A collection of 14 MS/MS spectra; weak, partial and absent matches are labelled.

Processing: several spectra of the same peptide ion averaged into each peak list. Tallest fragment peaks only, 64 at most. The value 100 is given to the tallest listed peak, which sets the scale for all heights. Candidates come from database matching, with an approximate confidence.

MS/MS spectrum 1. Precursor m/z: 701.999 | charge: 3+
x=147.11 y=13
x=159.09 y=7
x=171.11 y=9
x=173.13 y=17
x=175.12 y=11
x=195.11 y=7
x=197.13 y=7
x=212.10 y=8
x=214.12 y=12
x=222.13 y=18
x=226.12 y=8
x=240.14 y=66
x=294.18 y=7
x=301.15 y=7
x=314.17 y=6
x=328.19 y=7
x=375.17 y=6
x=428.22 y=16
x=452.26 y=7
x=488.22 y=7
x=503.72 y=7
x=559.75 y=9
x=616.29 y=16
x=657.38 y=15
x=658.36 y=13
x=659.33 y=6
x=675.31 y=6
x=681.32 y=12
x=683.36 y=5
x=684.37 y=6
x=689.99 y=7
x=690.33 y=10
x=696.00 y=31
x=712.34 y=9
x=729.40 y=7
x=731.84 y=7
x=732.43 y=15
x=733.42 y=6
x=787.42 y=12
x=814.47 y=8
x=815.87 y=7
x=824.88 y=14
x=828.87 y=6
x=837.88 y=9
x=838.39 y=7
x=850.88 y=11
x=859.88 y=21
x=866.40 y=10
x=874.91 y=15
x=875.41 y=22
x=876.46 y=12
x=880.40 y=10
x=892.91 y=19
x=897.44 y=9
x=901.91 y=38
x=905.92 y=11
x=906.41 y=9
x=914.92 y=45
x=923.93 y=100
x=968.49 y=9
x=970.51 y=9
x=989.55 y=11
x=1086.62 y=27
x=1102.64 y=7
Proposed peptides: {"EKPTWLEVDAGKMEGTFK and a potassium ion in place of a proton (+37.956 Da), position not fixed by the fragments": "99%"}
Matched peaks: {"y(16)²⁺": 923.93, "b(2)-H2O": 240.14, "y(16)-H2O²⁺": 914.92, "precursor-H2O³⁺": 696.00, "y(15)²⁺": 875.41, "y(16)³⁺": 616.29, "y(14)²⁺": 824.88, "y(1)": 147.11, "b(16)²⁺": 905.92, "y(15)-H2O²⁺": 866.40, "b(9)-H2O²⁺": 559.75, "b(16)²⁺ isotope": 906.41, "y(8)": 897.44, "y(6)": 712.34, "y(9)": 968.49, "y(14)-H2O²⁺": 815.87, "imm. W": 159.09, "y(4)": 452.26, "y(13)²⁺": 731.84, "y(2)": 294.18, "y(12)²⁺": 675.31}

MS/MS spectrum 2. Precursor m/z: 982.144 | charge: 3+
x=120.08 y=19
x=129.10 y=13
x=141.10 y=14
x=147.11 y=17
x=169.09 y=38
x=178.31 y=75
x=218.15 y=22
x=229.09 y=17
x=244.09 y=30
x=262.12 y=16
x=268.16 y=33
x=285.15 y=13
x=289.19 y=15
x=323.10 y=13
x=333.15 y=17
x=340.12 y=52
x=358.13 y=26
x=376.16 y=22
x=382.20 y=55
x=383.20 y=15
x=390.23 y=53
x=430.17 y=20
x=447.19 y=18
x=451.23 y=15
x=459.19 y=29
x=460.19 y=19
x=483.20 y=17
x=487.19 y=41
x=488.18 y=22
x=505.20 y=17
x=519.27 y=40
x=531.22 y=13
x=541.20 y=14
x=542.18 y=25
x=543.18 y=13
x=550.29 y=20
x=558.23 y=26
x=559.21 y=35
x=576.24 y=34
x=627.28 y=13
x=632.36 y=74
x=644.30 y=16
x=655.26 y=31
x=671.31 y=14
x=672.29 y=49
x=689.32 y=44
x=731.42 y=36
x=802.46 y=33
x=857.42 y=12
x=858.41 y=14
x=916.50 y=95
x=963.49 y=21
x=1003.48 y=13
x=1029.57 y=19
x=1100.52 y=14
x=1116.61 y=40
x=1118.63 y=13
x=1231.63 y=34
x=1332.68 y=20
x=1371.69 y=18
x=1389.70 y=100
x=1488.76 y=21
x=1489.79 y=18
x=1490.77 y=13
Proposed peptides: {"[Biotin]-ENNFALPAVNC[Carbamidomethyl]VGTDSINAVLETAAK": "99%"}
Matched peaks: {"y(14)": 1389.70, "y(9)": 916.50, "y(6)": 632.36, "PAVN internal": 382.20, "y(4)": 390.23, "y(5)": 519.27, "y(11)": 1116.61, "y(7)": 731.42, "y(12)": 1231.63, "PAV internal": 268.16, "y(8)": 802.46, "NNF internal": 376.16, "y(2)": 218.15, "y(15)": 1488.76, "y(13)": 1332.68, "y(11)-NH3²⁺": 550.29, "imm. F": 120.08, "y(10)": 1029.57, "y(14)-H2O": 1371.69, "NNFA internal": 447.19, "NFA internal": 333.15, "y(1)": 147.11, "y(3)": 289.19, "AVN internal": 285.15, "y(1)-H2O": 129.10}

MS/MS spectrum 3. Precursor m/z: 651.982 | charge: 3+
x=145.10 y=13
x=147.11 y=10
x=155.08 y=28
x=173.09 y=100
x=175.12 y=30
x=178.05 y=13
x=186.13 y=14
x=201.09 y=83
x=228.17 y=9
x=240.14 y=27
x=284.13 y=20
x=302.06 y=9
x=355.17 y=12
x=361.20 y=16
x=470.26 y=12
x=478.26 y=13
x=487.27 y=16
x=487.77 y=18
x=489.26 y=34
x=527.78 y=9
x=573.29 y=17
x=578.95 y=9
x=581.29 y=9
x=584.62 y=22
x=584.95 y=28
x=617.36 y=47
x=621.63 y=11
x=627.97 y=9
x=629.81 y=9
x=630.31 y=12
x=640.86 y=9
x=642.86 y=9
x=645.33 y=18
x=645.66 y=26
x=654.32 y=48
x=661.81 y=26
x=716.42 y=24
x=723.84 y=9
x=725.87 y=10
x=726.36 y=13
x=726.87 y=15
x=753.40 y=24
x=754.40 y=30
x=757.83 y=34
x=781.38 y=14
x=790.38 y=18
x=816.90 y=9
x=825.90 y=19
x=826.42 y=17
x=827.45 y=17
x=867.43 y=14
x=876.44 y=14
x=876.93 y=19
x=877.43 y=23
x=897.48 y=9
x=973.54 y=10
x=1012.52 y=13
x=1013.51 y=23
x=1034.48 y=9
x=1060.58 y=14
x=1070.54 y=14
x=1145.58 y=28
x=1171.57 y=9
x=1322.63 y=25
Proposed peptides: {"AETAEKY[Oxidation]GDEQVKQWR": "99%"}
Matched peaks: {"a(2)": 173.09, "b(2)": 201.09, "y(10)-NH3²⁺": 654.32, "y(4)": 617.36, "y(3)": 489.26, "y(1)": 175.12, "y(9)": 1145.58, "y(5)": 716.42, "y(14)²⁺": 877.43, "b(3)-H2O": 284.13, "y(7)²⁺ isotope": 487.77, "y(9)²⁺": 573.29, "y(6)-NH3": 827.45, "y(7)²⁺": 487.27, "y(2)": 361.20, "y(11)²⁺": 726.87, "y(8)-H2O": 1070.54, "y(7)-H2O²⁺": 478.26, "b(6)": 630.31, "b(4)-H2O": 355.17, "y(7)": 973.54, "VK internal": 228.17}

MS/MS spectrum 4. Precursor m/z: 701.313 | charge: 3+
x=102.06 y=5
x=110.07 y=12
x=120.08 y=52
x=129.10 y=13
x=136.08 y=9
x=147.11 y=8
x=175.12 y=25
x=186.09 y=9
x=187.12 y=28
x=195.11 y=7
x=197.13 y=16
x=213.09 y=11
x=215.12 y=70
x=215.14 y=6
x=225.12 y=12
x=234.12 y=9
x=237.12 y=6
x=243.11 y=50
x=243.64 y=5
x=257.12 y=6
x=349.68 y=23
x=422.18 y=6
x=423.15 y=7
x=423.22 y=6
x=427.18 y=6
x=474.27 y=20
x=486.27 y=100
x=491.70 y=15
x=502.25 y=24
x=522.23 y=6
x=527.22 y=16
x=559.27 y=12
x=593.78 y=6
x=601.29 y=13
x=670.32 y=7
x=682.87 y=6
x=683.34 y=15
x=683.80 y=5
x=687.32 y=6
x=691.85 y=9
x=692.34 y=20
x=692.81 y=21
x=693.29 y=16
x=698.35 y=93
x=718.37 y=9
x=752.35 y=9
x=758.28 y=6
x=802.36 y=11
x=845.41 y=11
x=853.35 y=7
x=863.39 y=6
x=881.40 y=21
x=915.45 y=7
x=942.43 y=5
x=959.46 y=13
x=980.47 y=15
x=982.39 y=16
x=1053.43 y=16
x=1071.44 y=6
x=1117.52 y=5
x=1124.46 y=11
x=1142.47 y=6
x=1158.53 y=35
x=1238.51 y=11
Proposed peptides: {"[Carbamyl]-TVTHM[Oxidation]QDEAANFPDPVDR": "90%"}
Matched peaks: {"y(4)": 486.27, "y(6)": 698.35, "imm. F": 120.08, "y(1)": 175.12, "y(6)²⁺": 349.68, "y(5)": 601.29, "y(8)": 959.46, "imm. H": 110.07, "y(7)": 845.41, "y(3)²⁺": 195.11, "DPVD internal": 427.18, "AAN internal": 257.12, "y(4)²⁺": 243.64, "imm. E": 102.06, "y(8)-NH3": 942.43}

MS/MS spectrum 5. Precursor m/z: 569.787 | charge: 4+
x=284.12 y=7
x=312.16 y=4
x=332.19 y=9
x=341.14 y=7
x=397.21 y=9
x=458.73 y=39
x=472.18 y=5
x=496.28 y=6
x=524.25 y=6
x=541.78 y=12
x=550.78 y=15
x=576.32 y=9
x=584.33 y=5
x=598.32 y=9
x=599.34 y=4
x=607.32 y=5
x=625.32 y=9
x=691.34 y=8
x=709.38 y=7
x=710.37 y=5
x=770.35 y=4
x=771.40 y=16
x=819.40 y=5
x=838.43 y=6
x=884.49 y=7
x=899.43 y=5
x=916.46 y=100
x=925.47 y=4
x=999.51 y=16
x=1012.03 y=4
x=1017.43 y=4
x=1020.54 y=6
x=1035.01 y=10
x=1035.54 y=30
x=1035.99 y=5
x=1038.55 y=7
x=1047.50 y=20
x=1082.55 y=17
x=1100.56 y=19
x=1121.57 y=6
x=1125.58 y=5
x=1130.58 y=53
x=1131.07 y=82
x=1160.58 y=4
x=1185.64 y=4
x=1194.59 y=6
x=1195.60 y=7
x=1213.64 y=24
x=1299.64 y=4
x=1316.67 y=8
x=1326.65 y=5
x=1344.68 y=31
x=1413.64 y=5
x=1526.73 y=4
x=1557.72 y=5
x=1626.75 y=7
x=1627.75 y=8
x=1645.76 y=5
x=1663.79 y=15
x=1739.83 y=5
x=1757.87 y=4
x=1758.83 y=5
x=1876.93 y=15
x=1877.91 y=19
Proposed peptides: {"ERLSLGDLDTLM[Oxidation]PQDMINAK": "99%"}
Matched peaks: {"y(8)": 916.46, "y(8)²⁺": 458.73, "b(11)": 1213.64, "b(10)": 1100.56, "y(17)": 1877.91, "b(10)-H2O": 1082.55, "b(9)": 999.51, "b(7)": 771.40, "b(10)²⁺": 550.78, "b(10)-H2O²⁺": 541.78, "y(3)": 332.19, "y(5)": 576.32, "b(11)-H2O²⁺": 598.32, "y(6)": 691.34, "PQD internal": 341.14, "b(8)": 884.49, "y(7)": 819.40, "PQDM internal": 472.18, "y(8)-NH3": 899.43, "a(11)": 1185.64}

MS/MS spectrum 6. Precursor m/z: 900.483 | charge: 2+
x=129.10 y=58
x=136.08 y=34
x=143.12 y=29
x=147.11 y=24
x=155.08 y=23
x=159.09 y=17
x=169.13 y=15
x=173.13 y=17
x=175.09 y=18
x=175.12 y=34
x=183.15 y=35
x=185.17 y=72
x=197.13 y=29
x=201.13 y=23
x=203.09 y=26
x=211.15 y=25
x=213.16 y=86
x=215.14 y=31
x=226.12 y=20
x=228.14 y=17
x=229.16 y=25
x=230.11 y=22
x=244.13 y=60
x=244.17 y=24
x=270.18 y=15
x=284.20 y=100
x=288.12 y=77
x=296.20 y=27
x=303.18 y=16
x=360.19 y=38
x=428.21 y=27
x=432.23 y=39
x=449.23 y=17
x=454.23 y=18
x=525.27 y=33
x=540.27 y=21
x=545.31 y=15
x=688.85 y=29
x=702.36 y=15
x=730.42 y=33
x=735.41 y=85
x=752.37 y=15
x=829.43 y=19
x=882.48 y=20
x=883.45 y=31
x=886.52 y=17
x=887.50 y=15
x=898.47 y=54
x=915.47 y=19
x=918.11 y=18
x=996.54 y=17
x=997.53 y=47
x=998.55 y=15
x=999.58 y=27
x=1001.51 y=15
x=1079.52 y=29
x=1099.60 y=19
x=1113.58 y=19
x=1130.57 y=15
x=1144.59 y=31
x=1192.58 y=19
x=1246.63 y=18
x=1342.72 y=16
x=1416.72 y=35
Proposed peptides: {"LVAVGNTF[Deamidated]VYPIAGYSK": "99%"}
Matched peaks: {"b(3)": 284.20, "b(2)": 213.16, "y(7)": 735.41, "a(2)": 185.17, "y(1)-H2O": 129.10, "y(8)": 898.47, "y(9)": 997.53, "VYP internal": 360.19, "imm. Y": 136.08, "y(5)": 525.27, "b(11)-H2O": 1144.59, "y(1)": 147.11, "y(4)": 454.23, "y(11)": 1246.63, "AVG internal": 228.14, "VAV internal": 270.18}

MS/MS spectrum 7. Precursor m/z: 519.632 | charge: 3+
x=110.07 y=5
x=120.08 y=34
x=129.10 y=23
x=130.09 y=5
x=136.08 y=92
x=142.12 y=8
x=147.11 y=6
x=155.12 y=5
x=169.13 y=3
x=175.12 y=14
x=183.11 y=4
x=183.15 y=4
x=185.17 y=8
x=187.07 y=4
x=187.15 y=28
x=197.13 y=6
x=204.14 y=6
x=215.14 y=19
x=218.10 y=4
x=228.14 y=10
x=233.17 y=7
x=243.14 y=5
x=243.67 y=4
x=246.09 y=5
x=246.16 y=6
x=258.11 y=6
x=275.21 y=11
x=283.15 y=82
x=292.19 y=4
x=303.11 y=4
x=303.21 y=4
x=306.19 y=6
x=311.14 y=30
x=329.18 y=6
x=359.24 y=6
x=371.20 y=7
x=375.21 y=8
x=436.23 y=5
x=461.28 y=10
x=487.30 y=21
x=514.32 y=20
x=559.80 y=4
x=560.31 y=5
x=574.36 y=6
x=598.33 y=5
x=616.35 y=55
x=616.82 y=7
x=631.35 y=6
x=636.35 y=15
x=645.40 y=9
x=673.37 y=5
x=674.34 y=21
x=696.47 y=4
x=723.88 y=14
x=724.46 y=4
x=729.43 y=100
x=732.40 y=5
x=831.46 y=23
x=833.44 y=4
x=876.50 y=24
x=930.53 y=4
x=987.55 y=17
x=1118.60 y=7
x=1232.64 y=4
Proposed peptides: {"MRLIPLTTAEQVGK": "90%"}
Matched peaks: {"y(1)-H2O": 129.10, "b(4)": 514.32, "b(5)²⁺": 306.19, "y(6)": 631.35, "y(1)": 147.11, "y(2)": 204.14, "y(5)": 560.31, "y(7)": 732.40, "y(1)-NH3": 130.09, "b(6)": 724.46, "y(8)": 833.44, "a(6)": 696.47, "y(3)": 303.21}

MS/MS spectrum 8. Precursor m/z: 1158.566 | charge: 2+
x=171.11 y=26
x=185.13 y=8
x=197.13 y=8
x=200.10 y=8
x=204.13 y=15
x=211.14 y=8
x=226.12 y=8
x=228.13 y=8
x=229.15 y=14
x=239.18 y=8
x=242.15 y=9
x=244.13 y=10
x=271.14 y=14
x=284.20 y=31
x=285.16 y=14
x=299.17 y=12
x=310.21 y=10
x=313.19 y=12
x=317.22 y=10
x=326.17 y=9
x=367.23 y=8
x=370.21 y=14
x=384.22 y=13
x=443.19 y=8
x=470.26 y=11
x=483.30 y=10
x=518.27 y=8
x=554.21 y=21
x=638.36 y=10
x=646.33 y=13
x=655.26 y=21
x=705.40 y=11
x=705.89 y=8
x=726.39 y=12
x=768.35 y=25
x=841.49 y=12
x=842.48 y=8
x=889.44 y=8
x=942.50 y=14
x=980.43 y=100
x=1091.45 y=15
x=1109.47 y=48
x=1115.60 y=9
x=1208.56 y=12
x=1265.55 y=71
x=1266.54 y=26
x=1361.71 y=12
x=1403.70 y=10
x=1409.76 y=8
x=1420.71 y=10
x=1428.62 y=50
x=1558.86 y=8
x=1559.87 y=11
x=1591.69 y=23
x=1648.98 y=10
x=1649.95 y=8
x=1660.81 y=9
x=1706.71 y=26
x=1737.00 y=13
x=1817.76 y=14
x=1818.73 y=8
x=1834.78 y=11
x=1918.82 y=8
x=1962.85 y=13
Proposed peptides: {"LGDVATVEQGAENSWLGAWANK": "60%"}
Matched peaks: {"b(2)": 171.11, "y(6)": 646.33, "b(7)-H2O": 638.36, "y(13)": 1403.70, "y(2)-NH3": 244.13, "y(15)": 1660.81, "y(4)": 518.27}

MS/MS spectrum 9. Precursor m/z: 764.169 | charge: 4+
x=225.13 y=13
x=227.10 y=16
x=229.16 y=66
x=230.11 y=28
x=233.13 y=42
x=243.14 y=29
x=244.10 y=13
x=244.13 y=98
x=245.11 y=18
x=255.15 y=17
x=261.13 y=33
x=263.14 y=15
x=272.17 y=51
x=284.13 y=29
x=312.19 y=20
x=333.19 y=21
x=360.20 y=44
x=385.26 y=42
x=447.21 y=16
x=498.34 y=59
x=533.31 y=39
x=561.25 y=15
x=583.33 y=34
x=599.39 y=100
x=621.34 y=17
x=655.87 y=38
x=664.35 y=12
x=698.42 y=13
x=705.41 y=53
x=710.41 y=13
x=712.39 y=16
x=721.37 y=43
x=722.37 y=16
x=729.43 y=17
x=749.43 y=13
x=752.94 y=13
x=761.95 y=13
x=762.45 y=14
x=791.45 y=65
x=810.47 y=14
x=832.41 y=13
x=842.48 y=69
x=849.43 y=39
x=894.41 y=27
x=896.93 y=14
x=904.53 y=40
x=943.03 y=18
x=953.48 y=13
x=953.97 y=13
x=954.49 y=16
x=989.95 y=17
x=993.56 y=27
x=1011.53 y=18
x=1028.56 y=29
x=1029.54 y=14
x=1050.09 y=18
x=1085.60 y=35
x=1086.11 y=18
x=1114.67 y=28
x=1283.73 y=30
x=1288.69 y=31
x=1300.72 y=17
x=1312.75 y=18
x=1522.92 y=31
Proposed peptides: {"ELPLTESLALTIDR[Deamidated]VIPYWNETILPR": "90%"}
Matched peaks: {"y(5)": 599.39, "y(7)": 842.48, "y(4)": 498.34, "y(2)": 272.17, "y(3)": 385.26, "y(10)": 1288.69, "y(8)": 1028.56, "b(2)": 243.14, "a(3)": 312.19, "y(18)²⁺": 1086.11, "y(8)-NH3": 1011.53, "y(2)-NH3": 255.15, "PYW internal": 447.21, "PYWN internal": 561.25, "b(2)-H2O": 225.13}

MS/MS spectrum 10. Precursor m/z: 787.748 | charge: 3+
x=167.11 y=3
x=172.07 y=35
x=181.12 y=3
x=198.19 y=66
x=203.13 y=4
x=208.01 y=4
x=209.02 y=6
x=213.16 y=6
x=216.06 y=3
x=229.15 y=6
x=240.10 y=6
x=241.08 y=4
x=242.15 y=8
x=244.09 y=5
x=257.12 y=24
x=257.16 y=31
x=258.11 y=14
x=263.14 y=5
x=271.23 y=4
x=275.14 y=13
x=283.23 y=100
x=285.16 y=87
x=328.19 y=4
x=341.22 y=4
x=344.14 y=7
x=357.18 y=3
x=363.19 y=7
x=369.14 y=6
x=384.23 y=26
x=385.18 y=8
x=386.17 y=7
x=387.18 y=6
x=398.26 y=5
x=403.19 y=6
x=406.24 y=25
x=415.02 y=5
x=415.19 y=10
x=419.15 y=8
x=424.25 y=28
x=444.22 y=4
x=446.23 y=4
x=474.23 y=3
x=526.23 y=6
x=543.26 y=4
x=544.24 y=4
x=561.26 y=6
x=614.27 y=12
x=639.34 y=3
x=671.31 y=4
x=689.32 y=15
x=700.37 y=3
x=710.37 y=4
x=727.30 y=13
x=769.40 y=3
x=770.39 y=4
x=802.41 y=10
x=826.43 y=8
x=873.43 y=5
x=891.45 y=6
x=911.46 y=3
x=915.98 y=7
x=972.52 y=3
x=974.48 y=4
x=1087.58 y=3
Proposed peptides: {"[Carbamyl]-GALVDDIVYTIALTAIQSAQQQ": "99%"}
Matched peaks: {"b(3)": 285.16, "b(2)": 172.07, "a(3)": 257.16, "b(4)": 384.23, "y(2)-H2O": 257.12, "y(6)": 689.32, "y(2)-NH3": 258.11, "y(2)": 275.14, "b(6)": 614.27, "y(7)": 802.41, "QSAQ internal": 415.19, "y(3)-H2O": 385.18, "b(8)": 826.43, "IQ internal": 242.15, "y(3)-NH3": 386.17, "DDI internal": 344.14, "y(3)": 403.19, "y(5)": 561.26, "LV internal": 213.16, "VY internal": 263.14, "y(8)": 873.43, "y(5)-H2O": 543.26, "y(6)-H2O": 671.31, "y(9)": 974.48, "y(5)-NH3": 544.24, "LVD internal": 328.19, "y(4)": 474.23, "y(10)": 1087.58}

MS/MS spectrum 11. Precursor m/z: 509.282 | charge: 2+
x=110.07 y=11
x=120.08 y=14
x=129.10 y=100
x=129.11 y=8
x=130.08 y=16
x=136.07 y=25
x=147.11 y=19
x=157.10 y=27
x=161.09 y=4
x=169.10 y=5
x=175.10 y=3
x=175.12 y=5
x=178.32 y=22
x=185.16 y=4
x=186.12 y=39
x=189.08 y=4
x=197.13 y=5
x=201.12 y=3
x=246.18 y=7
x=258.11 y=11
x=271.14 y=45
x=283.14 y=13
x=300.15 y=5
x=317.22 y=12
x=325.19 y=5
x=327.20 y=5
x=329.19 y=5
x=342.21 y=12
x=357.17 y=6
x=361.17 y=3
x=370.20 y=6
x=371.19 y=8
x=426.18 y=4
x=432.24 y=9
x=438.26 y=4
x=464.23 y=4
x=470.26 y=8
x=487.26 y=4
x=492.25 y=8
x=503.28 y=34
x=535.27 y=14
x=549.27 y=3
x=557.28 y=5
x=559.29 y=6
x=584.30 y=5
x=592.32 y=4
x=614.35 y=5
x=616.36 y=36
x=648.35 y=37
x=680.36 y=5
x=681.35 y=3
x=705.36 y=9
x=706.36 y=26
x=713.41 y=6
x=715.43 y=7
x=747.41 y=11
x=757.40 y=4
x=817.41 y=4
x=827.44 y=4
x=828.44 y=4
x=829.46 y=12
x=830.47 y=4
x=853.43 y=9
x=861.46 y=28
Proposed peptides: {"GVNVL[Dioxidation]ADAVK": "99%"}
Matched peaks: {"a(2)": 129.10, "b(3)": 271.14, "y(6)": 648.35, "y(5)": 503.28, "y(8)": 861.46, "b(2)": 157.10, "y(1)": 147.11, "y(1)-NH3": 130.08, "a(4)": 342.21, "y(3)": 317.22, "ADA internal": 258.11, "y(7)": 747.41, "y(4)": 432.24, "b(9)-H2O": 853.43, "y(2)": 246.18, "b(4)": 370.20, "ADAV internal": 357.17}

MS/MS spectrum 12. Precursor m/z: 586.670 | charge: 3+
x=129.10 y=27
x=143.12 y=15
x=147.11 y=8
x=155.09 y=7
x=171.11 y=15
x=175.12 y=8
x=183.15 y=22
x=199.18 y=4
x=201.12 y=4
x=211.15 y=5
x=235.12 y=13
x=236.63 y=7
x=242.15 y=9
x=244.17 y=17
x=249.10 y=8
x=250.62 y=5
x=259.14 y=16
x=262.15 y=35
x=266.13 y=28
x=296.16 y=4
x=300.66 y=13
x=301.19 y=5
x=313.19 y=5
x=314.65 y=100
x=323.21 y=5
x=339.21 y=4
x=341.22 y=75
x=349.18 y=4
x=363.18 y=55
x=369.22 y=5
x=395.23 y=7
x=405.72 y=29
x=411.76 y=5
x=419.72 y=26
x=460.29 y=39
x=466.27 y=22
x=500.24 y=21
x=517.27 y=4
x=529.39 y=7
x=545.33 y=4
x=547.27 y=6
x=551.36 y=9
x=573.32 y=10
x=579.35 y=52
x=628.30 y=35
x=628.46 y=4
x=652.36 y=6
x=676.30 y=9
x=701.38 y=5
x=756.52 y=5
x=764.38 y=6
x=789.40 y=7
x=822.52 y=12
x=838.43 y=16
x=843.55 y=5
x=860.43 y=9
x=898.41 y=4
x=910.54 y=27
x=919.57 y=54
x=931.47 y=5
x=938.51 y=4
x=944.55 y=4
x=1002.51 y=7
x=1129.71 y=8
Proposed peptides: {"AVVKGAMEESGAVLIKR": "90%"}
Matched peaks: {"b(2)": 171.11, "a(2)": 143.12, "y(1)": 175.12, "b(10)": 1002.51, "y(4)": 529.39, "y(12)²⁺": 652.36, "y(7)": 756.52, "y(8)": 843.55, "y(5)": 628.46}

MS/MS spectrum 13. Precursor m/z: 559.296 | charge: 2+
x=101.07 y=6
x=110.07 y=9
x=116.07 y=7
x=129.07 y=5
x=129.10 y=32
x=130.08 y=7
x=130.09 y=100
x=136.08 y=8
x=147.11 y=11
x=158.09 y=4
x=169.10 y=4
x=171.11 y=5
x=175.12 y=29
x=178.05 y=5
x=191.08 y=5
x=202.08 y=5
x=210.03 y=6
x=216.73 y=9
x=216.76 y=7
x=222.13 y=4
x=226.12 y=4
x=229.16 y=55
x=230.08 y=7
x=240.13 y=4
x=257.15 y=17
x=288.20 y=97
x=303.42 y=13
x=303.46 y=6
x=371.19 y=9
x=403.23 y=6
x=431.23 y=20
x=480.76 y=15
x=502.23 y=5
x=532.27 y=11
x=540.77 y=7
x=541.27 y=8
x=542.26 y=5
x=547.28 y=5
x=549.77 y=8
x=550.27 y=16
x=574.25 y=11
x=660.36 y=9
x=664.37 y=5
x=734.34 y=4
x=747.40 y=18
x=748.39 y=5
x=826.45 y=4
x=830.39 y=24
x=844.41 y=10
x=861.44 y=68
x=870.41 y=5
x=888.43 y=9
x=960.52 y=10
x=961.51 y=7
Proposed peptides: {"[Carboxymethyl]-VVNSKEDIR": "99%"}
Matched peaks: {"a(1)": 130.09, "y(2)": 288.20, "y(7)": 861.44, "a(2)": 229.16, "y(1)": 175.12, "b(7)": 830.39, "y(7)²⁺": 431.23, "y(6)": 747.40, "b(2)": 257.15, "y(8)²⁺": 480.76, "y(4)": 532.27, "y(8)": 960.52, "y(7)-NH3": 844.41, "y(5)": 660.36, "b(3)": 371.19, "y(8) isotope": 961.51, "y(3)": 403.23, "NS internal": 202.08, "y(6) isotope": 748.39, "y(1)-NH3": 158.09}

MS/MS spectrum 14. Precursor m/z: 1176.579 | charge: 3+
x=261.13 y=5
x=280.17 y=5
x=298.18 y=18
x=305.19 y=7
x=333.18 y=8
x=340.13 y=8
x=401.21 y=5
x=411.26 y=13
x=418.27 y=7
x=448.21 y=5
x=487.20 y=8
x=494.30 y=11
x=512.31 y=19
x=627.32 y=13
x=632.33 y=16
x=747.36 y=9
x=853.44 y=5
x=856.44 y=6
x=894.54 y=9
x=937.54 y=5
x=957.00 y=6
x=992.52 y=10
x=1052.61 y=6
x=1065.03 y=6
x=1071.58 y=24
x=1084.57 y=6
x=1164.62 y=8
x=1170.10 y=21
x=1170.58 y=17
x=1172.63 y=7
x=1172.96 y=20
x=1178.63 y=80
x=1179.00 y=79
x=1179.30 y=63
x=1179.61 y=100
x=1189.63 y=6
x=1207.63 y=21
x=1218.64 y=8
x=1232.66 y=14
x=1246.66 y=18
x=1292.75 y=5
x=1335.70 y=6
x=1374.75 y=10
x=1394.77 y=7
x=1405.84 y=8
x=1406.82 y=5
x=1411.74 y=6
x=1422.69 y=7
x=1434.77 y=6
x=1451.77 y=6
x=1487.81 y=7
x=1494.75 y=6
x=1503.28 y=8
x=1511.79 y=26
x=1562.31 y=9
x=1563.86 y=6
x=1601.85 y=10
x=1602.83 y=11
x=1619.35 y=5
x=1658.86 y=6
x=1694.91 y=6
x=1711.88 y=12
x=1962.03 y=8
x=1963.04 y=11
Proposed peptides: {"YEEHWNLAKETVDFYDLKGDLESVLDLTGK": "90%"}
Matched peaks: {"b(19)²⁺": 1170.10, "y(12)": 1246.66, "precursor-H2O³⁺": 1170.58, "y(15)": 1602.83, "y(13)": 1374.75, "y(3)": 305.19, "y(14)": 1487.81, "y(4)": 418.27, "y(11)-NH3": 1172.63, "y(17)²⁺": 957.00, "y(11)": 1189.63}

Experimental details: The sample was obtained from Escherichia coli. Fragmentation | HCD.